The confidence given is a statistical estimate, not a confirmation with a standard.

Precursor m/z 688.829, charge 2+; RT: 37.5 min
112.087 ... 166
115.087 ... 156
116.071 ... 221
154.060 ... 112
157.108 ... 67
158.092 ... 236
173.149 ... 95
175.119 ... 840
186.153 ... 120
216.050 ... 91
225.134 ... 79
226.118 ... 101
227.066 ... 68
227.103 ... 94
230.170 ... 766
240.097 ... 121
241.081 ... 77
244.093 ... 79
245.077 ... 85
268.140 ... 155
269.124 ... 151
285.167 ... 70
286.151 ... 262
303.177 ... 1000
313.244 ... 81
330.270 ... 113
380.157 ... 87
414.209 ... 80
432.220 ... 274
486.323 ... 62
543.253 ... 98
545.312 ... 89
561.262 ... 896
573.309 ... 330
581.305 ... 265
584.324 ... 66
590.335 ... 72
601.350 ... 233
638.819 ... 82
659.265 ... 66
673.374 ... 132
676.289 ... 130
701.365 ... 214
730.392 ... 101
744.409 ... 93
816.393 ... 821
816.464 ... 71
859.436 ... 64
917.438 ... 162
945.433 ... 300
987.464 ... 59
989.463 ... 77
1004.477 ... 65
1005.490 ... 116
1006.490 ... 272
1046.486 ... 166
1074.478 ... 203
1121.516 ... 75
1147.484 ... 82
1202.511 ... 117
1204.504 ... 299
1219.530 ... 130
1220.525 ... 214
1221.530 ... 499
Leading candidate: [+229.1629]-DK[+100.0160]QDEEQR
How sure: highly likely
Modified residues: a TMT 6/10/11-plex tag on the N-terminus and succinylation on K2; Calculated monoisotopic mass: 1375.6418 Da; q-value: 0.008; Protein match: Calreticulin (CALR, P27797); Position in protein: 359-366; Species: Homo sapiens; Measured neutral mass: 1375.643 Da
Matched peaks:
112.087 → immonium R-17
157.108 → y1-18
158.092 → y1-17
175.119 → y1
227.066 → int DE-18
230.170 → tag ion
244.093 → int QD
245.077 → int DE
285.167 → y2-18
286.151 → y2-17
303.177 → y2
414.209 → y3-18
432.220 → y3
543.253 → y4-18
545.312 → a2
561.262 → y4
573.309 → b2
659.265 → y5-17
673.374 → a3
676.289 → y5
701.365 → b3
816.393 → b4
917.438 → a5
945.433 → b5
1046.486 → a6
1074.478 → b6

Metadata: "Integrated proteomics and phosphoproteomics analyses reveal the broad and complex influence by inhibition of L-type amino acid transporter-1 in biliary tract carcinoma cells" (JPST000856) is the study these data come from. Species of origin: Homo sapiens. Conditions of this sample: strain: KKU-055; material: biliary tract cancer cells; extract: whole proteome. Proteolysis: trypsin. Instrument of acquisition: Q Exactive.